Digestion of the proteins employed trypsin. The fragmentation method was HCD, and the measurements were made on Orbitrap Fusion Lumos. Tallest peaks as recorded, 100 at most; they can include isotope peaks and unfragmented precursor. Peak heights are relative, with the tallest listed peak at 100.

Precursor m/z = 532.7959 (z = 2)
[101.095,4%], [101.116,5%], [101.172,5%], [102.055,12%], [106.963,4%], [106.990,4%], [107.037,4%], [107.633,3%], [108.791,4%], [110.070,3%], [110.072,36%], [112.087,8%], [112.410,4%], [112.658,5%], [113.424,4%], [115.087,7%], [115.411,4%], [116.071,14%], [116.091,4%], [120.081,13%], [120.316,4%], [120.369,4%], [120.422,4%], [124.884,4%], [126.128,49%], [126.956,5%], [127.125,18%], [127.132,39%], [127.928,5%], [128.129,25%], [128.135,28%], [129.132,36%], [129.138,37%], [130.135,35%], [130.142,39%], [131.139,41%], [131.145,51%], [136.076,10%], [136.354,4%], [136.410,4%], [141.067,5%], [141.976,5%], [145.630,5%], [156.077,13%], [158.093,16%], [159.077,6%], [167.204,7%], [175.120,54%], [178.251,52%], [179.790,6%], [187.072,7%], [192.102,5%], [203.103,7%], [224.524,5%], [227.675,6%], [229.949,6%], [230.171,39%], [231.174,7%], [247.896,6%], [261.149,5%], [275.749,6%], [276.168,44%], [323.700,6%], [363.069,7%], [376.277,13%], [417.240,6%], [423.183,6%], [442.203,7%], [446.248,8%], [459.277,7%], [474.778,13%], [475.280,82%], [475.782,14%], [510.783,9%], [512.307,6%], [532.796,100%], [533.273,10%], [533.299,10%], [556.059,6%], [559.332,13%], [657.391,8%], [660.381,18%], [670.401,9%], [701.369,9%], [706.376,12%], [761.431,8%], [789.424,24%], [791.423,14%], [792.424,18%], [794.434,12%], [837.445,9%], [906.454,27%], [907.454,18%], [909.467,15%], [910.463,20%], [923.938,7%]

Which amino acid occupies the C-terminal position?
R (arginine).

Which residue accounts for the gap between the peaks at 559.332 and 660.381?
gap=101.049; residue=threonine (T); residue mass=101.048

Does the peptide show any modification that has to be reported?
Yes, the peptide is modified: a TMT 6/10/11-plex tag on the N-terminus.

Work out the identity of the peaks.
m/z 175.120: y1 +R
m/z 276.168: y2 +T
m/z 706.376: y6
m/z 446.248: b2 +[TMT6plex]-ES
m/z 559.332: b3 +L
m/z 660.381: b4 +T
m/z 789.424: b5 +E
m/z 158.093: y1-NH3
m/z 761.431: a5
m/z 532.796: p^2+
m/z 102.055: imm. E
m/z 112.087: imm. R-NH3
m/z 230.171: tag ion
m/z 126.128: reporter ion
m/z 127.125: reporter ion
m/z 127.132: reporter ion
m/z 128.129: reporter ion
m/z 128.135: reporter ion
m/z 129.132: reporter ion
m/z 129.138: reporter ion
m/z 130.135: reporter ion
m/z 130.142: reporter ion
m/z 131.139: reporter ion
m/z 131.145: reporter ion
m/z 231.174: tag ion 13C
m/z 533.299: p^2+ 13C

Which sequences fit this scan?
[TMT6plex]-ESLTETR
Match probability: 0.95

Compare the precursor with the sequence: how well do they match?
By calculation the m/z is 532.7929, which means an error of +5.6 ppm.

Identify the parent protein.
Trigger factor domain protein (Dhaf_0699, B8FVX7), residues 35 to 41.

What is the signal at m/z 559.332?
m/z 559.332, ion b3, the first 3 residues (ESL), charge 1+.